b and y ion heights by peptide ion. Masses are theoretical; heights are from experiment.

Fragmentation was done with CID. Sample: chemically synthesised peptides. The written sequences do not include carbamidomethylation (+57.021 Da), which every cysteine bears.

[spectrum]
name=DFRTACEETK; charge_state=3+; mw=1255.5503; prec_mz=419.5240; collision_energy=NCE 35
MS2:
147.113   2 = y1 / 189.105   1 = y3(2+) / 210.106   1 = b3(2+) / 248.160   13 = y2 / 253.626   1 = y4(2+) / 260.629   3 = b4(2+) / 263.103   11 = b2 / 296.148   19 = b5(2+)
333.642   14 = y5(2+) / 369.160   4 = y6(2+) / 376.163   20 = b6(2+) / 377.203   13 = y3 / 440.685   6 = b7(2+) / 497.735   100 = y8(2+) / 505.206   11 = b8(2+) / 506.246   32 = y4
520.251   4 = b4 / 555.730   3 = b9(2+) / 571.269   4 = y9(2+) / 591.289   13 = b5 / 666.276   33 = y5 / 737.313   1 = y6 / 751.319   2 = b6 / 838.361   1 = y7
880.362   1 = b7

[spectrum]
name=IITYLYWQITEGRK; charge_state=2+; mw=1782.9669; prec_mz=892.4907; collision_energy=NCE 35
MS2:
303.214   1 = y2 / 328.223   7 = b3 / 360.235   20 = y3 / 416.238   1 = y7(2+) / 489.278   12 = y4 / 491.286   17 = b4 / 509.277   2 = y8(2+) / 590.326   34 = y5
604.370   11 = b5 / 647.351   11 = y10(2+) / 703.410   35 = y6 / 728.883   29 = y11(2+) / 767.434   8 = b6 / 779.407   93 = y12(2+) / 819.438   6 = b13(2+) / 831.468   47 = y7
835.949   23 = y13(2+) / 953.513   8 = b7 / 1017.548   84 = y8 / 1081.572   11 = b8 / 1180.611   100 = y9 / 1194.656   10 = b9 / 1293.695   29 = y10 / 1295.703   5 = b10
1424.746   2 = b11 / 1456.758   11 = y11 / 1557.806   14 = y12 / 1637.869   5 = b13 / 1670.890   1 = y13

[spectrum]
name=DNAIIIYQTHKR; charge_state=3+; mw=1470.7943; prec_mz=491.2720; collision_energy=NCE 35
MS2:
152.111   1 = y2(2+) / 175.119   1 = y1 / 220.640   1 = y3(2+) / 230.077   10 = b2 / 271.164   1 = y4(2+) / 301.114   11 = b3 / 303.214   1 = y2 / 335.193   1 = y5(2+)
414.198   6 = b4 / 416.725   4 = y6(2+) / 440.273   1 = y3 / 473.267   12 = y7(2+) / 527.282   1 = b5 / 529.809   100 = y8(2+) / 541.320   1 = y4 / 586.351   29 = y9(2+)
621.870   31 = y10(2+) / 640.366   1 = b6 / 649.349   1 = b11(2+) / 669.379   1 = y5 / 678.891   1 = y11(2+) / 803.430   1 = b7 / 832.442   1 = y6 / 931.488   1 = b8
945.526   1 = y7 / 1032.536   1 = b9 / 1058.611   1 = y8

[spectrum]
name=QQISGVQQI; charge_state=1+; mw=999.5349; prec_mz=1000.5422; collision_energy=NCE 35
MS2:
370.208   35 = b3 / 388.219   49 = y3 / 457.241   9 = b4 / 487.287   4 = y4 / 514.262   5 = b5 / 544.309   14 = y5 / 613.330   100 = b6 / 631.341   81 = y6
741.389   50 = b7 / 744.425   86 = y7 / 869.448   67 = b8 / 872.484   3 = y8

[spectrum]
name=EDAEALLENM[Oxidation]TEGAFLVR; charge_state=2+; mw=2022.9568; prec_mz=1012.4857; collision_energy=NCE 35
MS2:
316.114   2 = b3 / 387.271   28 = y3 / 445.157   3 = b4 / 516.194   6 = b5 / 520.266   1 = y9(2+) / 534.340   55 = y4 / 577.287   1 = y10(2+) / 605.377   13 = y5
629.278   22 = b6 / 662.398   55 = y6 / 698.350   4 = y12(2+) / 742.362   28 = b7 / 754.893   3 = y13(2+) / 790.411   8 = y14(2+) / 791.441   28 = y7 / 854.932   7 = y15(2+)
871.404   28 = b8 / 890.451   5 = y16(2+) / 892.489   33 = y8 / 985.447   13 = b9 / 1039.524   19 = y9 / 1132.483   19 = b10 / 1153.567   85 = y10 / 1233.530   10 = b11
1282.610   100 = y11 / 1362.573   21 = b12 / 1395.694   69 = y12 / 1419.594   6 = b13 / 1490.631   27 = b14 / 1508.778   19 = y13 / 1579.815   8 = y14 / 1637.700   21 = b15
1708.857   1 = y15 / 1750.784   9 = b16 / 1779.895   1 = y16 / 1849.852   18 = b17 / 1894.922   1 = y17

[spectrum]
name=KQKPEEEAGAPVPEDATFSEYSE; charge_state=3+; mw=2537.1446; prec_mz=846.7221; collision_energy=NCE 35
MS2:
257.161   1 = b2 / 306.179   1 = b5(2+) / 370.701   1 = b6(2+) / 385.256   1 = b3 / 398.156   1 = y3 / 435.222   2 = b7(2+) / 470.740   2 = b8(2+) / 482.309   1 = b4
499.251   2 = b9(2+) / 527.198   1 = y4 / 534.770   17 = b10(2+) / 583.296   2 = b11(2+) / 611.351   1 = b5 / 614.230   2 = y5 / 632.830   100 = b12(2+) / 681.357   2 = b13(2+)
740.394   1 = b6 / 745.878   4 = b14(2+) / 761.299   2 = y6 / 803.391   3 = b15(2+) / 838.910   5 = b16(2+) / 862.346   1 = y7 / 869.436   1 = b7 / 889.434   2 = b17(2+)
933.384   1 = y8 / 940.473   1 = b8 / 962.968   5 = b18(2+) / 997.495   2 = b9 / 1006.484   1 = b19(2+) / 1048.411   1 = y9 / 1068.532   2 = b10 / 1071.005   9 = b20(2+)
1141.503   1 = y21(2+) / 1152.537   17 = b21(2+) / 1165.585   1 = b11 / 1177.453   1 = y10 / 1196.053   10 = b22(2+) / 1205.532   1 = y22(2+) / 1264.653   1 = b12 / 1274.506   39 = y11
1373.574   1 = y12 / 1470.627   6 = y13 / 1541.664   1 = y14 / 1598.686   1 = y15 / 1605.776   1 = b15 / 1669.723   1 = y16 / 1676.813   1 = b16 / 1798.765   1 = y17

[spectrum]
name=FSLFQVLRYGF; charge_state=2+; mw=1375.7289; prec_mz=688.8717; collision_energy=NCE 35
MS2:
223.108   5 = y2 / 235.108   2 = b2 / 328.182   1 = y5(2+) / 348.192   7 = b3 / 386.171   28 = y3 / 495.260   15 = b4 / 496.290   27 = b8(2+) / 515.279   6 = y8(2+)
542.272   94 = y4 / 571.821   10 = y9(2+) / 577.821   15 = b9(2+) / 615.338   14 = y10(2+) / 623.319   20 = b5 / 655.356   54 = y5 / 722.387   14 = b6 / 754.425   30 = y6
835.471   24 = b7 / 882.483   33 = y7 / 991.572   100 = b8 / 1029.552   21 = y8 / 1142.636   7 = y9 / 1154.636   17 = b9 / 1211.657   9 = b10 / 1229.668   3 = y10